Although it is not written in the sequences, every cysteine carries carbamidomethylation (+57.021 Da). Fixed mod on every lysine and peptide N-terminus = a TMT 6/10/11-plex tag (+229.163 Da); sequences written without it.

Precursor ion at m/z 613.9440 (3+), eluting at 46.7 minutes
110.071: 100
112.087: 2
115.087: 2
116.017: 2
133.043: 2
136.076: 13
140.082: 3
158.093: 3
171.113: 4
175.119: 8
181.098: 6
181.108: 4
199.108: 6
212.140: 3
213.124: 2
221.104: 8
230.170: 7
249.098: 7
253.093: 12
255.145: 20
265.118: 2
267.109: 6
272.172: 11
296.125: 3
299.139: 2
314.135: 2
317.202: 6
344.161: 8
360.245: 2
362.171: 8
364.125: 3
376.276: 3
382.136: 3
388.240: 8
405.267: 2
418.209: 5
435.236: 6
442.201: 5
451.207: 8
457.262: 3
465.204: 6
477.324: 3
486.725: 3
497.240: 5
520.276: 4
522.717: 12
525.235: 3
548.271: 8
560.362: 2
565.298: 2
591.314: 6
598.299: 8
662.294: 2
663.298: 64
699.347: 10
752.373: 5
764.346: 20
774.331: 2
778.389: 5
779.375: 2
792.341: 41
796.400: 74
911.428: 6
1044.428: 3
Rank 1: SACDEHDPTYYPR, probability 99%
PTMs: only the fixed ones
Chemical formula: C76[13C]4H115N20[15N]O27S
Mass error: +0.3 ppm
Intensity explained: 88%
Cleavages seen: 12 of 12
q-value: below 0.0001
Neutral mass: 1838.810 Da
Stretches of unproven order: none
What each peak is:
110.07  imm(H)
112.09  imm(R-NH3)
133.04  imm(C(cam))
136.08  imm(Y)
158.09  y1-NH3
171.11  internal PT-CO
175.12  y1
181.10  internal PT-H2O
199.11  internal PT
230.17  cleaved tag
249.10  internal EH-H2O
253.09  internal HD
255.15  y2-NH3
265.12  internal TY
267.11  internal EH
272.17  y2
296.13  internal DPT-H2O
314.14  internal DPT
317.20  b1
344.16  internal PTY-H2O
360.25  a2
362.17  internal PTY
364.13  internal DEH-H2O
382.14  internal DEH
388.24  b2
418.21  y3-NH3
435.24  y3
465.20  b6²⁺
520.28  a3
522.72  b7²⁺
525.24  internal PTYY
548.27  b3
598.30  y4
663.30  b4
699.35  y5
764.35  a5
774.33  b5-H2O
778.39  y6-H2O
779.38  y6-NH3
792.34  b5
796.40  y6
911.43  y7
1044.43  b7

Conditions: The biological source of the sample is Drosophila melanogaster. Sample conditions: extract: iPOND streptavidin pull-down of EdU-labelled nascent chromatin; multiplexed conditions: EdU pulse and thymidine chase replicates. Enzymatic digestion was performed using trypsin. These are HCD spectra.